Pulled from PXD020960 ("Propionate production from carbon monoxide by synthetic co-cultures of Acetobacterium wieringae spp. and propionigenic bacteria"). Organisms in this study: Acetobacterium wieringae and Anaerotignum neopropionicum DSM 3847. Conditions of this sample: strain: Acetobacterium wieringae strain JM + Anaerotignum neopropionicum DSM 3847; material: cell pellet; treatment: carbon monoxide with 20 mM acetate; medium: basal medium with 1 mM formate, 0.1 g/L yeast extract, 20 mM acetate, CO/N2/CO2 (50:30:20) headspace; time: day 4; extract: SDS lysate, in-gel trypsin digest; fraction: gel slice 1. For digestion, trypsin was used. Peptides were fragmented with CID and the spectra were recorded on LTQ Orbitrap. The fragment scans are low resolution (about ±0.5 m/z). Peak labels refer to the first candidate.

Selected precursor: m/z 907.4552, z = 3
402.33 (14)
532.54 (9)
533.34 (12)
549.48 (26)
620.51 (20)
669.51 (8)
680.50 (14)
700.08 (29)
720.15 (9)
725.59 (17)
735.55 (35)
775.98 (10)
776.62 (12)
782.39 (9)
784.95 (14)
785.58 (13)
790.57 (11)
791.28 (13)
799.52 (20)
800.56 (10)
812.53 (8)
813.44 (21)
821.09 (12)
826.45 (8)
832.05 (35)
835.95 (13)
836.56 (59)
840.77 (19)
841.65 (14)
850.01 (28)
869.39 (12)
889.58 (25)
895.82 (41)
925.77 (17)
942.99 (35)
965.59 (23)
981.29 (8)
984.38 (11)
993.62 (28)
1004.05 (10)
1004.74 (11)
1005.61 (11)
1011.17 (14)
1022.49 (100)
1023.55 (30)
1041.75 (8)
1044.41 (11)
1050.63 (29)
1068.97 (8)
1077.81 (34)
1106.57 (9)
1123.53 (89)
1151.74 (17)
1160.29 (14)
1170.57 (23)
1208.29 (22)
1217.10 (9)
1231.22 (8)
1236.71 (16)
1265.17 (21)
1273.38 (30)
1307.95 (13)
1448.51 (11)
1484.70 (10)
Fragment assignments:
y3	402.33
y4	549.48
y5	620.51
y6	735.55
y7	836.56
y8	965.59
y9	1022.49
y10	1123.53
y11	1236.71
y14^2	775.98
y15^2	840.77
y18^2	1011.17
b7	813.44
b9	1041.75
b10	1170.57
b13	1484.70
b14^2	799.52
b15^2	850.01
b17^2	942.99
b18^2	993.62
b21^2	1160.29
y10-NH3	1106.57
b14-H2O^2	790.57
b20-H2O^2	1077.81
y9 isotope	1023.55
Call: IKNNETLLDENEALTGETDAFLNR (prob. 99%)
Molecular formula: C115H186N32O44
Theoretical neutral mass: 2719.3301 Da
Bond coverage: 13 of 23
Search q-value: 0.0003
Organism: Acetobacterium wieringae
Measured neutral mass: 2719.344 Da
Order not shown by the fragments: I1-T6, L8-D9, N11-A13, L22-R24